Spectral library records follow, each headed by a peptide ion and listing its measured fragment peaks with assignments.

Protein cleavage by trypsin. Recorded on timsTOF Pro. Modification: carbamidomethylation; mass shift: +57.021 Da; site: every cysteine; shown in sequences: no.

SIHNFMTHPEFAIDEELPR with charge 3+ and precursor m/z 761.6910
695.322: 100
658.326: 51 = y11²⁺
968.430: 43 = b8
973.950: 41
758.356: 41 = y6
813.366: 34 = b7-H2O
942.488: 33 = y8
338.180: 31 = b3
916.431: 30 = y15²⁺
445.204: 25 = internal PEFA
599.285: 23 = b5
1042.468: 22
597.773: 22 = b10²⁺
631.253: 21
607.258: 21
694.994: 20 = y17³⁺
696.314: 20
1089.548: 20 = y9
643.330: 19
871.432: 17
768.307: 16
385.255: 16 = y3
706.810: 15 = b12²⁺
951.415: 15 = b8-NH3
1315.609: 15
730.334: 14 = b6
973.426: 14
544.103: 13
722.596: 13
736.331: 13
756.354: 13
769.327: 13
515.496: 12
681.972: 12
891.341: 12
940.424: 12
553.527: 12
777.862: 11
949.922: 11 = b16²⁺
871.461: 11 = y7
724.312: 11
643.348: 11 = y5
813.337: 11
485.216: 11
589.782: 11
749.370: 11
751.307: 11
571.734: 10
698.294: 10 = b12-NH3²⁺
785.336: 10
938.326: 10
725.395: 10
725.936: 10
1033.462: 10 = y17-NH3²⁺
533.248: 10 = b9²⁺
720.582: 10
695.422: 10
850.343: 10
620.238: 10
873.449: 10
302.146: 10
452.219: 9 = b4
696.335: 9
728.987: 9
Chance of being right: 0.99